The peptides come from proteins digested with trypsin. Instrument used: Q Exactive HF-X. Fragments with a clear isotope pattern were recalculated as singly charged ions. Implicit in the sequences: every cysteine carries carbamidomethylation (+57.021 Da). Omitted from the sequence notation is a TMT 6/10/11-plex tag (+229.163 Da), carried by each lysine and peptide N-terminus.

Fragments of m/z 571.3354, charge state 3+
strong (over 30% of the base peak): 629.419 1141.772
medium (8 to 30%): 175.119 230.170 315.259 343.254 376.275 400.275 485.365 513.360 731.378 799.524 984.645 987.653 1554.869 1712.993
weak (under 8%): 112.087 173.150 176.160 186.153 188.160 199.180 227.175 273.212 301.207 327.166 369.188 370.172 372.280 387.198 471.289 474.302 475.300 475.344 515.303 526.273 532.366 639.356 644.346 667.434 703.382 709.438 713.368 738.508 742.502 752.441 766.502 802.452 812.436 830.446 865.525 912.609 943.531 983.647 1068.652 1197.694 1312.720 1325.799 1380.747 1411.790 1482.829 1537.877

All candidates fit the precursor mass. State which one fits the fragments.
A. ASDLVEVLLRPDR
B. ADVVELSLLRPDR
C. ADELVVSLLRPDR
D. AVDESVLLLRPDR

Candidate D, AVDESVLLLRPDR. Number of matched b and y ions: 7 for A, 9 for B, 7 for C and 15 for D.

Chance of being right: 0.99
Fragment matches:
- imm. R-NH3, 112.087
- y1+, 175.119
- cleaved tag, 230.170
- a1+, 273.212
- b1+, 301.207
- y3-H2O+, 369.188
- y3-NH3+, 370.172
- a2+, 372.280
- y3+, 387.198
- b2+, 400.275
- b3+, 515.303
- y4-NH3+, 526.273
- y5-NH3+, 639.356
- b4+, 644.346
- a5+, 703.382
- b5-H2O+, 713.368
- b5+, 731.378
- y6-NH3+, 752.441
- a6+, 802.452
- b6-H2O+, 812.436
- b6+, 830.446
- y7-NH3+, 865.525
- b7+, 943.531
- y9+, 1068.652
- y10+, 1197.694
- y11+, 1312.720
- b10+, 1325.799
- y12+, 1411.790
- b12+, 1537.877